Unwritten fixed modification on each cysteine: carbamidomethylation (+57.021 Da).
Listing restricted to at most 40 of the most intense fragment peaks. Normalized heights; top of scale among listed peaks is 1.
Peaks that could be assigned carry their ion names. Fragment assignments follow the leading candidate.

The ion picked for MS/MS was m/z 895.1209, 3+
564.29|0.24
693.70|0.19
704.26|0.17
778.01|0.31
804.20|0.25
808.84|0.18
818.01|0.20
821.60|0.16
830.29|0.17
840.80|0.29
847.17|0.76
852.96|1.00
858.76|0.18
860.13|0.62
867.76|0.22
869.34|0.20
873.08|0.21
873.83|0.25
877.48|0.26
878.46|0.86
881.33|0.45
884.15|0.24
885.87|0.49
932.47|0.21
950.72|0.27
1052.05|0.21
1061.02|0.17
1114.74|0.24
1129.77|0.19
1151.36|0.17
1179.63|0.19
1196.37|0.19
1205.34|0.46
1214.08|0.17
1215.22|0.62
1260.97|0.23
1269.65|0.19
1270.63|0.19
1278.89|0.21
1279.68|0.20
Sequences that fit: no peptide assigned
Neutral mass: 2682.341 Da

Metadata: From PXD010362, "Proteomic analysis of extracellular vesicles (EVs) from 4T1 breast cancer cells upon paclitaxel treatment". Taxon: Mus musculus. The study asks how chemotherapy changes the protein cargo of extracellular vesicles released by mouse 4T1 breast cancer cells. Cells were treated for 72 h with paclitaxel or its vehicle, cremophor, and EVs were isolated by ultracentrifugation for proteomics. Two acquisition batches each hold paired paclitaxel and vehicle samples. The sample: strain: 4T1; material: extracellular vesicles; treatment: paclitaxel; time: 72 h; medium: EV-depleted medium with 5% FBS. Tandem mass spectra were obtained on LTQ Orbitrap Elite. Low-resolution MS/MS; allow 0.5 m/z on fragment masses.